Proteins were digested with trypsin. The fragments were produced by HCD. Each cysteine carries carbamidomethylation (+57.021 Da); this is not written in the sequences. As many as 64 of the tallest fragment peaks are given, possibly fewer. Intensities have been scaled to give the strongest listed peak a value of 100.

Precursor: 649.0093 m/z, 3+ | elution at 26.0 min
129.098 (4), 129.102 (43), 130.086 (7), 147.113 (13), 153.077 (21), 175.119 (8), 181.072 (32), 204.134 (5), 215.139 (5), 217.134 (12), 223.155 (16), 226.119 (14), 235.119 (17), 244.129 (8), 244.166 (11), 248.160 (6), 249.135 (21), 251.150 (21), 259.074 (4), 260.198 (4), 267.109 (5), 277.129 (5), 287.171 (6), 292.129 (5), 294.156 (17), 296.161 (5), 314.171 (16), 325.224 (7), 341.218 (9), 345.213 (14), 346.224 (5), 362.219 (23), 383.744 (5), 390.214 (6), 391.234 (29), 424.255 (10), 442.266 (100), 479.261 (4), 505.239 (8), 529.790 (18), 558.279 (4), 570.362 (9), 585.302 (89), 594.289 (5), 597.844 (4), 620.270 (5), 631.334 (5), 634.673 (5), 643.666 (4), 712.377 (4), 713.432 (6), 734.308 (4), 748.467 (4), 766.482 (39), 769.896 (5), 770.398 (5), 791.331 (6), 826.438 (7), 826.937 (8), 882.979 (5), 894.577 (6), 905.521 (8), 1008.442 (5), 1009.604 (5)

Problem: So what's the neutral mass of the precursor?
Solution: It comes to 1944.006 Da, via (m/z − 1.00728) × 3.

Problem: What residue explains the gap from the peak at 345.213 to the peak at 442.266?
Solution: The separation is 97.053, consistent with proline (P) at residue mass 97.053.

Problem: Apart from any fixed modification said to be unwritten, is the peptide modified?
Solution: Modified: yes (carbamylation on the N-terminus).

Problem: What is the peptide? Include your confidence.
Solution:
#1 (carb)-HLLDDNGQDKPVKPPTK (almost certain)

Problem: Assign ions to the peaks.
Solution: y1-H2O (129.102), y1-NH3 (130.086), y1 (147.113), a1 (153.077), b1 (181.072), y2 (248.160), b2 (294.156), PPT internal (296.161), KPV internal (325.224), y3 (345.213), y7++ (383.744), y4-H2O (424.255), y4 (442.266), y5 (570.362), y11++ (597.844), y13++ (712.377), b6-NH3 (734.308), y7-H2O (748.467), y7 (766.482), y14++ (769.896), y14++ 13C (770.398), b7-NH3 (791.331), y15++ (826.438), y15++ 13C (826.937), y16++ (882.979), y8 (894.577), y9 (1009.604)

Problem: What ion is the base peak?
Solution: Peak at m/z 442.266, assigned y4: the last 4 residues (PPTK), charge 1+.